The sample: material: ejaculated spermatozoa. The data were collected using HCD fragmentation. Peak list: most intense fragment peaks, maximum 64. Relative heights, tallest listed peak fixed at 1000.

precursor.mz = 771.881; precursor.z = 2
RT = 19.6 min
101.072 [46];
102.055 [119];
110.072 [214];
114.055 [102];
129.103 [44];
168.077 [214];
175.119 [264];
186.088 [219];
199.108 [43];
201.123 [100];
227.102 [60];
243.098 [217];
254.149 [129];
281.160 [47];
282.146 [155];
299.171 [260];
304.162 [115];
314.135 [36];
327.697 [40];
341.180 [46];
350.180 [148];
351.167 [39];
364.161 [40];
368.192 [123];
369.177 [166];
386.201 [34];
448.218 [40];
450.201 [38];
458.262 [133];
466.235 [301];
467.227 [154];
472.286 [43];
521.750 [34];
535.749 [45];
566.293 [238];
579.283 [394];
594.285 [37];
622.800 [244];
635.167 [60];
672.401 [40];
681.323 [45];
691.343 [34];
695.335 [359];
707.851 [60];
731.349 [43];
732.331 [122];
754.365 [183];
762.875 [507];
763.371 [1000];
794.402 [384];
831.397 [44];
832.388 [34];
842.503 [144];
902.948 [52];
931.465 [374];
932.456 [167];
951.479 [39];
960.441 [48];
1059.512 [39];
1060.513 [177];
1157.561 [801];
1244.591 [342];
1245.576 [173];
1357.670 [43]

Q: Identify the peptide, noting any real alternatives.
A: QGLSPEHVEVYER - near certain

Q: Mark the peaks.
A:
m/z 763.371: prec-NH3++
m/z 1157.561: y9
m/z 762.875: prec-H2O++
m/z 579.283: y9++
m/z 794.402: y6
m/z 931.465: y7
m/z 695.335: y5
m/z 1244.591: y10
m/z 466.235: y7++
m/z 175.119: y1
m/z 299.171: b3
m/z 622.800: y10++
m/z 566.293: y4
m/z 186.088: b2
m/z 110.072: imm. H
m/z 168.077: b2-H2O
m/z 1060.513: y8
m/z 369.177: b4-NH3
m/z 282.146: b3-NH3
m/z 467.227: y3
m/z 368.192: b4-H2O
m/z 732.331: b7-NH3
m/z 102.055: imm. E
m/z 304.162: y2
m/z 201.123: int LS
m/z 227.102: int PE
m/z 707.851: y12++
m/z 960.441: b9-NH3
m/z 281.160: b3-H2O
m/z 101.072: a1
m/z 831.397: b8-NH3
m/z 731.349: b7-H2O
m/z 199.108: int PE-CO
m/z 1357.670: y11
m/z 364.161: int PEH
m/z 1059.512: b10-NH3
m/z 450.201: y3-NH3
m/z 594.285: b6-H2O
m/z 314.135: int SPE
m/z 386.201: b4
m/z 691.343: int PEHVEV
m/z 521.750: y8-H2O++

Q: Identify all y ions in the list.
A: y1, y2, y3, y4, y5, y6, y7, y8, y9, y10, y11 and y12.

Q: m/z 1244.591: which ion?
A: m/z 1244.591 is identified as y10, representing the last 10 residues (SPEHVEVYER), charge 1+.

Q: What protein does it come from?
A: Protamine-2 (PRM2, P04554), residues 34 to 46.